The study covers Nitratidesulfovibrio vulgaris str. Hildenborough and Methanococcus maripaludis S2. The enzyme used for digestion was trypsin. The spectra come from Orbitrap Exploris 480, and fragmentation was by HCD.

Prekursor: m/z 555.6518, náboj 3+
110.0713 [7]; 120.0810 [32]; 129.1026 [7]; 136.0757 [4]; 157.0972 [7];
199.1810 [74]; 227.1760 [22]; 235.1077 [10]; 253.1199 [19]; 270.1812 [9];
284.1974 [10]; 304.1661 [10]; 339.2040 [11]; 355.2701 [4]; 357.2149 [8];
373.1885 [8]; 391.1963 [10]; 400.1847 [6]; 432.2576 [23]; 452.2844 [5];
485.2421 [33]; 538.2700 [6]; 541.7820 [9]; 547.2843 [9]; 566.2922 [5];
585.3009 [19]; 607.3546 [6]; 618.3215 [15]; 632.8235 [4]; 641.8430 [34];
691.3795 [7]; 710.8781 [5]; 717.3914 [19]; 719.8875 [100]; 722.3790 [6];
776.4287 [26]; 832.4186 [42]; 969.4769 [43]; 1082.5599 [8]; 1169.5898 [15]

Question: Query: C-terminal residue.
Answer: Arginine, R.

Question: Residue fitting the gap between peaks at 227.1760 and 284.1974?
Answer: Observed difference: 57.0214. Matching residue: glycine (G). Residue mass: 57.0215.

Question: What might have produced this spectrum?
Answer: LLGVLSLHDVADAVSR
Certainty: 99%

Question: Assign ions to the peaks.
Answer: 110.0713: H immonium, 129.1026: internal GV-CO, 157.0972: internal GV, 199.1810: a2+, 227.1760: b2+, 270.1812: internal LGV, 284.1974: b3+, 357.2149: internal GVLS, 432.2576: y4+, 485.2421: y9++, 541.7820: y10++, 547.2843: y5+, 585.3009: y11++, 618.3215: y6+, 641.8430: y12++, 691.3795: y13++, 710.8781: y14-H2O++, 717.3914: y7+, 719.8875: y14++, 776.4287: y15++, 832.4186: y8+, 969.4769: y9+, 1082.5599: y10+, 1169.5898: y11+